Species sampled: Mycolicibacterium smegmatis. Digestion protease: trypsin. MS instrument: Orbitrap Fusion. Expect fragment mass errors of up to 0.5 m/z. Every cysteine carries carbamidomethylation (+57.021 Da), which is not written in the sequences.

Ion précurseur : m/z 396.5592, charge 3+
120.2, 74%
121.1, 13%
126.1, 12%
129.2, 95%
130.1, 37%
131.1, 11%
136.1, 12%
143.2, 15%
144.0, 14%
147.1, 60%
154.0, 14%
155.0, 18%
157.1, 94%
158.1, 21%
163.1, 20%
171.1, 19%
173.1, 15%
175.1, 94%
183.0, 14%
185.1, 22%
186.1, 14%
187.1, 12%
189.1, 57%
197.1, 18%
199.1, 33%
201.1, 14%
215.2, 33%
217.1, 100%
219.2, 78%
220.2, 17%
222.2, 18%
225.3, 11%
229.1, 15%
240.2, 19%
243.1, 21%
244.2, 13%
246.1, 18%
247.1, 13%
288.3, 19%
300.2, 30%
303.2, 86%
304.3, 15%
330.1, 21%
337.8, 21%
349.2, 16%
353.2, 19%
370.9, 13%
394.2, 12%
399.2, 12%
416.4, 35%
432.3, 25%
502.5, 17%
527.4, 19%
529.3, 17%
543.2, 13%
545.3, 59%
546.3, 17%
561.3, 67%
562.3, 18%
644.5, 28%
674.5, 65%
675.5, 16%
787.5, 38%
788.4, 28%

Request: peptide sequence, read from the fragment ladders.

From precursor m/z 396.5592 and charge 3+, the neutral mass comes to 1186.656 Da.

Reading the y ions from the C-terminus, with water plus a proton (19.018) as the start:
y1 175.1: +156.1 = R
y2 303.2: +128.1 = K/Q
y3 432.3: +129.1 = E
y4 561.3: +129.0 = E
y5 674.5: +113.2 = L/I
y6 787.5: +113.0 = L/I
From the last y ion to the intact peptide (MH+): 400.2 = unidentified residues

From these steps alone: [400.2 Da]LLEE(K/Q)R. Read L as L or I.

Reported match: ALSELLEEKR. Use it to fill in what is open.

Gap 400.2 -> ALSE (400.196)
The whole peptide comes to 1186.656 Da, against 1186.656 measured.

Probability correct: 99%
Interpreted peaks: 157.1 = y_1-H2O+ or a_2+, 175.1 = y_1+, 185.1 = b_2+, 303.2 = y_2+, 337.8 = y_5++, 394.2 = y_6++, 432.3 = y_3+, 502.5 = y_8++, 561.3 = y_4+, 562.3 = y_4+ 13C, 674.5 = y_5+, 675.5 = y_5+ 13C, 787.5 = y_6+